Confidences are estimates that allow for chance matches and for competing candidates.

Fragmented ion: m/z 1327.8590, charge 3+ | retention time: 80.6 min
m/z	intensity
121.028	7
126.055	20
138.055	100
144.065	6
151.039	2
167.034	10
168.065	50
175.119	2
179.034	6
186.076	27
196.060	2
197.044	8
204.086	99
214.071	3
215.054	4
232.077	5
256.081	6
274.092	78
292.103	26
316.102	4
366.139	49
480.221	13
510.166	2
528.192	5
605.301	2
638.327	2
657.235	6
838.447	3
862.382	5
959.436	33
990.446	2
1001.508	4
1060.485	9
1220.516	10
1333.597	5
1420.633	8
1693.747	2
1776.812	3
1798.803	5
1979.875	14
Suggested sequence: SEN[Glycan:HexNAc4Hex5NeuAc2]GSDSVYSLQFTSR
Probability: 90%
Mods: an N-glycan of composition HexNAc4Hex5NeuAc2 on N3
Chemical formula: C158H249N27O91
Calculated monoisotopic mass: 3980.5687 Da
Error: -3.4 ppm
Matched intensity: 74%
Bonds covered: 4 of 15
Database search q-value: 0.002
Taxon: Dicentrarchus labrax
Neutral mass: 3980.555 Da
Residues whose order the peaks leave open: S1-V8, S10-L11, Q12-S15
Peak identities: 175.119 y(1), 638.327 y(5), 838.447 y(7), 1001.508 y(8), 138.055 HexNAc fragment oxonium, 144.065 HexNAc fragment oxonium, 168.065 HexNAc-2H2O oxonium, 186.076 HexNAc-H2O oxonium, 204.086 HexNAc oxonium, 274.092 NeuAc-H2O oxonium, 292.103 NeuAc oxonium, 366.139 HexHexNAc oxonium, 528.192 Hex2HexNAc oxonium, 657.235 HexHexNAcNeuAc oxonium, 990.446 Y1^2, 1776.812 Y0, 1979.875 Y1

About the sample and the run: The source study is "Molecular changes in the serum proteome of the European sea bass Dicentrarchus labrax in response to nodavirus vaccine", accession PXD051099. The sample was prepared from Dicentrarchus labrax. Digest: trypsin. Analysis was carried out on Orbitrap Exploris 480.